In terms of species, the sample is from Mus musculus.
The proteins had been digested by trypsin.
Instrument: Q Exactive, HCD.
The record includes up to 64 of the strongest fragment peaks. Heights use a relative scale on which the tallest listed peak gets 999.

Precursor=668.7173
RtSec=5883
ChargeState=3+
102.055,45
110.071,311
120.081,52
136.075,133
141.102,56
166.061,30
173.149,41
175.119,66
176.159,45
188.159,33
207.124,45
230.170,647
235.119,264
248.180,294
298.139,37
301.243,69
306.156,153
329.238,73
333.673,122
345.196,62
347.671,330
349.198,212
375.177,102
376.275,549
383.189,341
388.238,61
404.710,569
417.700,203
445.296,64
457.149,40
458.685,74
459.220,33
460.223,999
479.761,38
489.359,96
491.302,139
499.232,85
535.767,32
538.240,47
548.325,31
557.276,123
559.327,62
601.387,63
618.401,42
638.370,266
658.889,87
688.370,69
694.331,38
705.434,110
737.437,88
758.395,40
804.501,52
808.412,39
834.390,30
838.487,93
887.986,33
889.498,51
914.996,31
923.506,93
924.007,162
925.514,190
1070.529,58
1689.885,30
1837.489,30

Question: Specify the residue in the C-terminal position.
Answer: Lysine [K].

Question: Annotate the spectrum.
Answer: {"102.055": "immonium E", "230.170": "cleaved tag", "301.243": "a1", "329.238": "b1", "376.275": "y1", "479.761": "b6++", "489.359": "y2", "535.767": "b7-NH3++", "559.327": "b3", "618.401": "y3", "658.889": "y9++", "688.370": "b4", "705.434": "y4", "758.395": "b11++", "804.501": "y5", "1070.529": "b7-NH3"}

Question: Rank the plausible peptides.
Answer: (tmt)-VTEENRELVSELK(tmt)
Posterior probability: 0.99

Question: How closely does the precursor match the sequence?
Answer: m/z calculated: 668.7174. Resulting error: -0.2 ppm.

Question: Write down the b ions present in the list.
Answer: b1, b3, b4, b6 and b11.

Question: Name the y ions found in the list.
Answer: y1, y2, y3, y4, y5 and y9.